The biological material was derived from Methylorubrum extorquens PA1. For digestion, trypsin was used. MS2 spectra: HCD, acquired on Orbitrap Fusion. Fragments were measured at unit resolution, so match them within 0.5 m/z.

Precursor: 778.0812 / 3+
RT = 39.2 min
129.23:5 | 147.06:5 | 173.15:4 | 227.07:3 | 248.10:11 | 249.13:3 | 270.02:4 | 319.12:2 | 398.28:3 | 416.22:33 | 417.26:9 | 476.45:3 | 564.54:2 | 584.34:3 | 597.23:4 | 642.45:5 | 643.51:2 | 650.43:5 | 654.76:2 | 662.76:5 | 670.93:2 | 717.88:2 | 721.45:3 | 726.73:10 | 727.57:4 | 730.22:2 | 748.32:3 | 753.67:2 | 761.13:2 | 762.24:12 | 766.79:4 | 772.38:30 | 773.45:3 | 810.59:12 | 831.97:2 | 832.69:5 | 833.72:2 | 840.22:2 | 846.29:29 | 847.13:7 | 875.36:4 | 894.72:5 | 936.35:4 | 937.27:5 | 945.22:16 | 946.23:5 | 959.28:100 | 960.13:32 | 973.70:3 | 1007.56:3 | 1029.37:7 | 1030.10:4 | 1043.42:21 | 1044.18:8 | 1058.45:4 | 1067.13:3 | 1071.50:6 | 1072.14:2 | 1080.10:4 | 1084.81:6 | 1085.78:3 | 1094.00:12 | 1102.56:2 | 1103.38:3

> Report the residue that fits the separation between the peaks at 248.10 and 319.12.
They sit 71.02 apart, and that matches alanine (A) (residue mass 71.04).

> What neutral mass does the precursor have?
It is 2331.222 Da, since (m/z − 1.00728) × 3 gives that value.

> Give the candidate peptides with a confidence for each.
SIGLGRPGGRIEEEAPAPEPATK [99%]

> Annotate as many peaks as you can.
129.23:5 n/a | 147.06:5 y1 | 173.15:4 a2 | 227.07:3 n/a | 248.10:11 y2 | 249.13:3 n/a | 270.02:4 n/a | 319.12:2 y3 | 398.28:3 n/a | 416.22:33 y4 | 417.26:9 y4 13C | 476.45:3 n/a | 564.54:2 n/a | 584.34:3 b6 | 597.23:4 n/a | 642.45:5 y6 | 643.51:2 y6 13C | 650.43:5 n/a | 654.76:2 n/a | 662.76:5 n/a | 670.93:2 n/a | 717.88:2 n/a | 721.45:3 b8-NH3 | 726.73:10 b14++ | 727.57:4 n/a | 730.22:2 n/a | 748.32:3 n/a | 753.67:2 n/a | 761.13:2 n/a | 762.24:12 b15++ | 766.79:4 n/a | 772.38:30 prec-H2O+++ | 773.45:3 n/a | 810.59:12 b16++ | 831.97:2 n/a | 832.69:5 n/a | 833.72:2 n/a | 840.22:2 n/a | 846.29:29 b17++ | 847.13:7 n/a | 875.36:4 n/a | 894.72:5 n/a | 936.35:4 n/a | 937.27:5 n/a | 945.22:16 n/a | 946.23:5 n/a | 959.28:100 b19++ | 960.13:32 n/a | 973.70:3 n/a | 1007.56:3 b20++ | 1029.37:7 n/a | 1030.10:4 n/a | 1043.42:21 b21++ | 1044.18:8 n/a | 1058.45:4 n/a | 1067.13:3 n/a | 1071.50:6 n/a | 1072.14:2 n/a | 1080.10:4 n/a | 1084.81:6 n/a | 1085.78:3 n/a | 1094.00:12 b22++ | 1102.56:2 n/a | 1103.38:3 n/a